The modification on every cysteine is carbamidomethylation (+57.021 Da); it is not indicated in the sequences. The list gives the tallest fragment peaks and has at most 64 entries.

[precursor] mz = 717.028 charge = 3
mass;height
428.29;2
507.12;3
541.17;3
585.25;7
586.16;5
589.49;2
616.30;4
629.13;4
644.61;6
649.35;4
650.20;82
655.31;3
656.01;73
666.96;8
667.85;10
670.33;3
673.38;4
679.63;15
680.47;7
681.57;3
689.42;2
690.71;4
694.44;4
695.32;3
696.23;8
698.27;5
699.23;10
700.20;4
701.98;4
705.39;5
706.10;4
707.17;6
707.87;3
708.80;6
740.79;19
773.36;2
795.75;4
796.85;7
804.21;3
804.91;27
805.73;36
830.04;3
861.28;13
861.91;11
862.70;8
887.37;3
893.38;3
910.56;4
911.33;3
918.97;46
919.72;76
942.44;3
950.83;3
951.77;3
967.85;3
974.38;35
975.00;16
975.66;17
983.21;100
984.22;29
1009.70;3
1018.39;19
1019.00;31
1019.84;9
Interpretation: IAQDLEM(ox)YGVNYFSIKNK
Est. probability: 99%
Chemical formula: C97H149N23O30S; Share of listed intensity explained: 38%; Cleavages seen: 7 of 17; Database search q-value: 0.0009; Source protein: Moesin (Msn, P26041); Taxon: Mus musculus; Measured neutral mass: 2148.062 Da
Fragment matches: y16^2 983.21, y16^3 656.01, y15^2 918.97, y13^2 804.91, y17^2 1018.39, y12^2 740.79, y17^3 679.63, y14^2 861.28, b5 541.17, b6 670.33, b4 428.29, y5 589.49

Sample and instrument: Sample species: Mus musculus. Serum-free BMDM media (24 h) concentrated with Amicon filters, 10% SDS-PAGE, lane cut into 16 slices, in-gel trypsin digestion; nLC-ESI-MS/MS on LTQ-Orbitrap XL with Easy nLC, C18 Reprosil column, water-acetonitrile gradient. Recorded for this sample: run type: fraction series; material: bone marrow-derived macrophage conditioned medium; medium: serum-free medium; time: 24 hours culture; extract: SDS-PAGE gel slices, in-gel trypsin digest. The enzyme used for digestion was trypsin. Fragments were measured at unit resolution, so match them within 0.5 m/z.